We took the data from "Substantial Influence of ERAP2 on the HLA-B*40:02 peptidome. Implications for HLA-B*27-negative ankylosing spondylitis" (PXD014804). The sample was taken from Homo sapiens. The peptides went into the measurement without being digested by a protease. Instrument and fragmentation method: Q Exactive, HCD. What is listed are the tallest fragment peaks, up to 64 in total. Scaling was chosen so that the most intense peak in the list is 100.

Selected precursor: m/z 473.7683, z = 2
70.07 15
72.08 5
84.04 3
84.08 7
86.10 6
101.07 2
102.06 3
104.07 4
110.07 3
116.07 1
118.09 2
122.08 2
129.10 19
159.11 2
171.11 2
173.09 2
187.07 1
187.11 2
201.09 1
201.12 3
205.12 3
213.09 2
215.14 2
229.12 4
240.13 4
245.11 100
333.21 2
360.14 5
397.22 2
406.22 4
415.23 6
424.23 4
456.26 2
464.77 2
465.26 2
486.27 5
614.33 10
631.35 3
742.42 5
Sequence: RETVQKSV, 98%
Modified residues: none | Monoisotopic mass: 945.5243 Da | Backbone bonds with an ion: 4 of 7 | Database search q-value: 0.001 | Protein match: Late secretory pathway protein AVL9 homolog (AVL9, Q8NBF6) | Protein's organism: Homo sapiens | Order not shown by the fragments: R1-V4
Marked peaks:
| m/z | ion |
|---|---|
| 72.08 | immonium V |
| 84.04 | immonium E-H2O |
| 84.08 | immonium K-NH3 |
| 101.07 | immonium Q |
| 102.06 | immonium E |
| 118.09 | y1 |
| 187.11 | y2-H2O |
| 205.12 | y2 |
| 333.21 | y3 |
| 406.22 | b7-H2O(2+) |
| 415.23 | b7(2+) |
| 464.77 | prec-H2O(2+) |
| 486.27 | b4 |
| 614.33 | b5 |
| 742.42 | b6 |